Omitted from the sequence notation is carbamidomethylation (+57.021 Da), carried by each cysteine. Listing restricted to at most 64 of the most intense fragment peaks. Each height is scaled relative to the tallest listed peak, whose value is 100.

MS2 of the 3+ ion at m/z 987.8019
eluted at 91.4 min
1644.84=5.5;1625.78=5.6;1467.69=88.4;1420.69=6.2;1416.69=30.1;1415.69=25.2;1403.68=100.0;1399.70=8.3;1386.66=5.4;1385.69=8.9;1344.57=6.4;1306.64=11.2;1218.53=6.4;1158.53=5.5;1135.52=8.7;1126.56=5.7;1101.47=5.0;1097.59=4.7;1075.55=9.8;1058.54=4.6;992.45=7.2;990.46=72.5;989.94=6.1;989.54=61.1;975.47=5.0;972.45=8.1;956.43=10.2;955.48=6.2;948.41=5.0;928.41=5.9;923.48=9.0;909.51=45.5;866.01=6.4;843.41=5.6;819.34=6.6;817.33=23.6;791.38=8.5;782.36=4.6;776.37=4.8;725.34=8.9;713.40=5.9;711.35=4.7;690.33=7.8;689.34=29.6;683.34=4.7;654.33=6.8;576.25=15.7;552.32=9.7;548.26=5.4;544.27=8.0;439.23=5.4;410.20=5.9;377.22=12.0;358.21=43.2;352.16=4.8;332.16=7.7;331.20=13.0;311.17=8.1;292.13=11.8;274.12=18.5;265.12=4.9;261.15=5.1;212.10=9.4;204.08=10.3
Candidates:
- VDHSHITAEPPTNYEDVM[Oxidation]PVNQLPNK | 90%
Elemental formula: C128H197N35O44S
Calculated mass: 2960.3974 Da
Error: -4.6 ppm
Bonds covered: 10 of 25
Matched peaks:
  990.46 b9
  909.51 y8
  358.21 y3
  689.34 b6
  576.25 b5
  552.32 int PVNQL
  1399.70 y12
  311.17 int PVN
  972.45 b9-18
  544.27 b10^2
  410.20 int PPTN
  713.40 y6
  843.41 b8-18
  439.23 int SHIT
  548.26 a5
  261.15 y2
  352.16 b3

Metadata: The sample analysed here came from Schistosoma mansoni. Recorded for this sample: material: male posterior third (back end); time: adult, 45 days after mouse infection; sex: male. Digested with trypsin.